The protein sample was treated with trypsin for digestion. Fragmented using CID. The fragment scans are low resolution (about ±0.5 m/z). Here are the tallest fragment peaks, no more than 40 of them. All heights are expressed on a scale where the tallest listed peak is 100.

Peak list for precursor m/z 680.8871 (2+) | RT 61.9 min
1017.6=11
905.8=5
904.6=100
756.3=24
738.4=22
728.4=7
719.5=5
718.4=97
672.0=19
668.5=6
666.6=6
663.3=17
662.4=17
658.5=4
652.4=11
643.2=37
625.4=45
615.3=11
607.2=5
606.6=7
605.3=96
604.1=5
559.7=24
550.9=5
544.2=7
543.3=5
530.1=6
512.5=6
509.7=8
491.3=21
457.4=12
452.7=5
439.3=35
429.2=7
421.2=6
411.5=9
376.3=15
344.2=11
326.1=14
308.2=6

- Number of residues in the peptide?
  Number of residues: 9.

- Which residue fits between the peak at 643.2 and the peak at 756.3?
  It works out to 113.1, which fits leucine or isoleucine (L/I) (residue mass 113.1).

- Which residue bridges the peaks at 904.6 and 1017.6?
  The gap amounts to 113.0; the matching residue is leucine or isoleucine (L/I) at residue mass 113.1.

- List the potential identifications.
  ELTLWINDK(+229.16) 99%

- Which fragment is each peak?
  y(1) (376.3) | y(2) (491.3) | y(3) (605.3) | y(4) (718.4) | y(5) (904.6) | y(5) 2+ (452.7) | y(6) (1017.6) | y(7) 2+ (559.7) | b(3) (344.2) | b(5) (643.2) | b(6) (756.3) | y(7)-H2O 2+ (550.9) | b(3)-H2O (326.1) | b(4)-H2O (439.3) | b(5)-H2O (625.4) | b(6)-H2O (738.4) | a(4) (429.2) | a(6) (728.4) | precursor-H2O 2+ (672.0) | y(4) M+1 (719.5)

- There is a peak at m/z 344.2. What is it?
  Peak m/z 344.2 -> b(3): the first 3 residues (ELT), charge 1+.

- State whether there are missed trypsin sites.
  No missed sites.